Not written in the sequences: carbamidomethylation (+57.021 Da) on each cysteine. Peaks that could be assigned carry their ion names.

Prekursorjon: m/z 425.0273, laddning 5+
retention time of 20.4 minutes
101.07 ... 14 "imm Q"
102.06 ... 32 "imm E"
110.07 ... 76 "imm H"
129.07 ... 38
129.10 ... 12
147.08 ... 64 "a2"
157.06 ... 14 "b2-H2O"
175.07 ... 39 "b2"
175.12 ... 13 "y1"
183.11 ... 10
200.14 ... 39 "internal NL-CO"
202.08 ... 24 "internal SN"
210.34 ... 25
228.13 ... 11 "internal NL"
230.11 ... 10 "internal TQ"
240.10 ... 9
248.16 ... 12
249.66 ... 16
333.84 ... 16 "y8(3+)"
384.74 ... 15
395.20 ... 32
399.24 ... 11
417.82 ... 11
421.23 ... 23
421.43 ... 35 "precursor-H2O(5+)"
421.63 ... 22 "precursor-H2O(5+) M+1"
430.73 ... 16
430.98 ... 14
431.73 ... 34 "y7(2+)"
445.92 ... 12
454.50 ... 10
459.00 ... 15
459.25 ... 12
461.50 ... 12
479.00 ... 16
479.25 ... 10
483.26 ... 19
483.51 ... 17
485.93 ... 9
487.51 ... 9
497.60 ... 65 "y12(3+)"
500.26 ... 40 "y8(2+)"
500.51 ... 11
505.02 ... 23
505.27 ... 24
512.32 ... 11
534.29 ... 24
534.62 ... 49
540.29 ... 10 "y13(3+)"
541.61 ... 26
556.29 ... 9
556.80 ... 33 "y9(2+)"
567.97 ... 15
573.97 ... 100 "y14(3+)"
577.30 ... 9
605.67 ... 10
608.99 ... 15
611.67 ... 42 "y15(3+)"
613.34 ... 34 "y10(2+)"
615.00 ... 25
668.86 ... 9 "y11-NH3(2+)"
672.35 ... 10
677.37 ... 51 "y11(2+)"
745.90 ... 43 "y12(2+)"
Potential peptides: {"SSNLTQHQLLHTGERPFR": 0.99}
PTMs: none | Formula: C91H145N31O28 | Calculated mass: 2120.0875 Da | Error: +5.9 ppm | Matched intensity: 57% | Bond coverage: 11 of 17 | Measured neutral mass: 2120.100 Da | Order not fixed by the main ion series: T12-F17

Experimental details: Species: Homo sapiens. Sample conditions: strain: U2OS; material: cells; method: Q Exactive HF; fraction: F6. Fragmentation: HCD.